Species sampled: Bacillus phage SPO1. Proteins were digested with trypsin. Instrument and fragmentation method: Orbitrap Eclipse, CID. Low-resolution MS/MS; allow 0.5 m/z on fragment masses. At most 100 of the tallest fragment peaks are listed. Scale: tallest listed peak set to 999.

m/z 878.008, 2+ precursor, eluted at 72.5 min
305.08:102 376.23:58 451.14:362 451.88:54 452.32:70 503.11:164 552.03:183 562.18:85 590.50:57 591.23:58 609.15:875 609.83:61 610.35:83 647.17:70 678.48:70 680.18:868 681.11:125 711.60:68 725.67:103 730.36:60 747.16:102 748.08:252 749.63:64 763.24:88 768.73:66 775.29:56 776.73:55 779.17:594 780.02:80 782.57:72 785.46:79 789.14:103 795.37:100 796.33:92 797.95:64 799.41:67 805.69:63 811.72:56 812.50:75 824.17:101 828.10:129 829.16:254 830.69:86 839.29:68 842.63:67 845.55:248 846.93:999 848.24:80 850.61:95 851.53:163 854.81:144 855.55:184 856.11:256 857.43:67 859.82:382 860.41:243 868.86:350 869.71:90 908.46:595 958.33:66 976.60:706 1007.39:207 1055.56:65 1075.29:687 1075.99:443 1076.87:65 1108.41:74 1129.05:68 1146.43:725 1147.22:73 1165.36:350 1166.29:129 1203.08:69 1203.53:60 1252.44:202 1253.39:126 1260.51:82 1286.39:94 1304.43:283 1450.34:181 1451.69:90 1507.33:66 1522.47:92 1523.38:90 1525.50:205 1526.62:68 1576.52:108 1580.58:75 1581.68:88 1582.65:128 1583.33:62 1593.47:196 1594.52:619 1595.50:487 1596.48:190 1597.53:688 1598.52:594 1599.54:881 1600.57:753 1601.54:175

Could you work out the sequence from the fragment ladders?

For the precursor at m/z 878.008 in charge state 2+, the neutral mass is 1754.001 Da.

The y series goes from the C-terminus, and its starting value is water plus a proton (19.018):
y1 451.14: +432.12 = K(+304.21)
y2 552.03: +100.89 = T
y3 609.15: +57.12 = G
y4 680.18: +71.03 = A
y5 779.17: +98.99 = V
y6 908.46: +129.29 = E
y7 1007.39: +98.93 = V
y8 1108.41: +101.02 = T
y9 1165.36: +56.95 = G
y10 1252.44: +87.08 = S
From the end of the y ladder to the whole peptide (MH+): 502.57 = possibly P + T, or V + V, after taking off the terminal +304.21 (order not shown)

b series (read from the N-terminus; start 1.007, a proton):
b2 503.11: +502.10 = possibly P + T, or V + V, after taking off the terminal +304.21 (order not shown)
b4 647.17: +144.06 = possibly G + S (order not shown)
b5 748.08: +100.91 = T
b ion 1075.29: +327.21 = a gap, not read here
b ion 1146.43: +71.14 = A
b ion 1203.53: +57.10 = G
b ion 1304.43: +100.90 = T
End of the b ladder to MH+ - H2O: 432.57 = K(+304.21)

These steps get as far as (502.10 Da)SGTVEVAGTK(+304.21), leaving the gaps open.

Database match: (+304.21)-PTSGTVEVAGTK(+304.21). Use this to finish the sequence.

The gap of 502.10 is (+304.21)-PT, calculated 502.308.
Its calculated mass is 1754.007 Da, and the precursor gives 1754.001.

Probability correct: 0.99
Annotation: y1+ 451.14, y2+ 552.03, y3+ 609.15, y4+ 680.18, y5+ 779.17, y6+ 908.46, y7+ 1007.39, y8+ 1108.41, y9+ 1165.36, y10+ 1252.44, b2+ 503.11, b4+ 647.17, b5+ 748.08, b8+ 1075.29, b9+ 1146.43, b10+ 1203.53, b11+ 1304.43, y3-H2O+ 591.23, b5-H2O+ 730.36, b6-H2O+ 829.16, b7-H2O+ 958.33, b11-H2O+ 1286.39, a3+ 562.18, precursor-H2O++ 868.86, y4+ 13C 681.11, y5+ 13C 780.02, y9+ 13C 1166.29, y10+ 13C 1253.39